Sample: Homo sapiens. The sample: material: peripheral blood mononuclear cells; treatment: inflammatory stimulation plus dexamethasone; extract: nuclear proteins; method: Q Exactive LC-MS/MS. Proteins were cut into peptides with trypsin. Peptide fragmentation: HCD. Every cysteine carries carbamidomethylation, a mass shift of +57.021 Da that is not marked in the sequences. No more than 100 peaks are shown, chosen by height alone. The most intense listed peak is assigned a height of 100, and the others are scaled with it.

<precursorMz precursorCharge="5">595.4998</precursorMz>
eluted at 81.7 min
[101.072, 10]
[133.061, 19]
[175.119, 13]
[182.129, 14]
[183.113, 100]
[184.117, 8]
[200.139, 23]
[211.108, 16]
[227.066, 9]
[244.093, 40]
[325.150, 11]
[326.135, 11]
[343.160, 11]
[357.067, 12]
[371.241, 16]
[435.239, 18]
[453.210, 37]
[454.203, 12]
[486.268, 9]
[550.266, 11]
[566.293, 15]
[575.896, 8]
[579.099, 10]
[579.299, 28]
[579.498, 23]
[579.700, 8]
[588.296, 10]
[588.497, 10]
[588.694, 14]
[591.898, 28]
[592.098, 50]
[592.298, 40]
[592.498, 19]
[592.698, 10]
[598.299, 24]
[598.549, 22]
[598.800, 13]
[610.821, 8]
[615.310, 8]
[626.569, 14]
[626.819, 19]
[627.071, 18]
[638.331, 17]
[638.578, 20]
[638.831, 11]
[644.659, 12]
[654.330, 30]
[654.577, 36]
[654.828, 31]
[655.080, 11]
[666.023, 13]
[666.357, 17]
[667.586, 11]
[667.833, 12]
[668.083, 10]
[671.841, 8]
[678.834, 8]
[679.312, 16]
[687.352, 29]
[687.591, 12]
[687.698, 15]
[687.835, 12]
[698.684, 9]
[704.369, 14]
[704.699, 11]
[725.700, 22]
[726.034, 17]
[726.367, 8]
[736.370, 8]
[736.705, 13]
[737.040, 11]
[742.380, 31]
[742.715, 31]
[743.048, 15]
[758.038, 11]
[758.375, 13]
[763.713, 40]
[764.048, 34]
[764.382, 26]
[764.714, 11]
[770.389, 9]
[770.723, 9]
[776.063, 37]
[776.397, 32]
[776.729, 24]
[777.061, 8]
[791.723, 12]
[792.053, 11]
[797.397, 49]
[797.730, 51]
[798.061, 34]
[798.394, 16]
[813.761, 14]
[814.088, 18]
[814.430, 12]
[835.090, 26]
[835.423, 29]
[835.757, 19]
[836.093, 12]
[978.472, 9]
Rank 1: QVDQLTNDKARVEVERDNLAEDIM[Oxidation]R - 99%
Modifications: oxidation on M24 | Molecular formula: C121H205N39O46S | Theoretical neutral mass: 2972.4622 Da | Error: +0.2 ppm | Protein: Vimentin (VIM, P08670) | Neutral mass: 2972.463 Da | Order not fixed by the main ion series: Q1-D3, A10-A20, I23-M24
Interpreted peaks: 101.072 a1, 175.119 y1, 200.139 a2, 211.108 b2-NH3, 325.150 b3-H2O, 326.135 b3-NH3, 343.160 b3, 371.241 y3-CH4SO, 435.239 y3, 453.210 b4-H2O, 486.268 y4-CH4SO, 550.266 y4, 566.293 b5-H2O, 591.898 prec-H2O^5+, 592.098 prec-NH3^5+, 592.298 prec-NH3^5+ M+1, 592.498 prec-NH3^5+ M+2, 592.698 prec-NH3^5+ M+3, 615.310 y5-CH4SO, 626.819 b11-NH3^2+, 644.659 y16^3+, 679.312 y5, 687.352 y17^3+, 725.700 y18^3+, 726.034 y18^3+ M+1, 726.367 y18^3+ M+2, 763.713 y19^3+, 764.048 y19^3+ M+1, 764.382 y19^3+ M+2, 764.714 y19^3+ M+3, 797.397 y20^3+, 797.730 y20^3+ M+1, 798.061 y20^3+ M+2, 798.394 y20^3+ M+3, 835.090 y21^3+, 835.423 y21^3+ M+1, 835.757 y21^3+ M+2, 836.093 y21^3+ M+3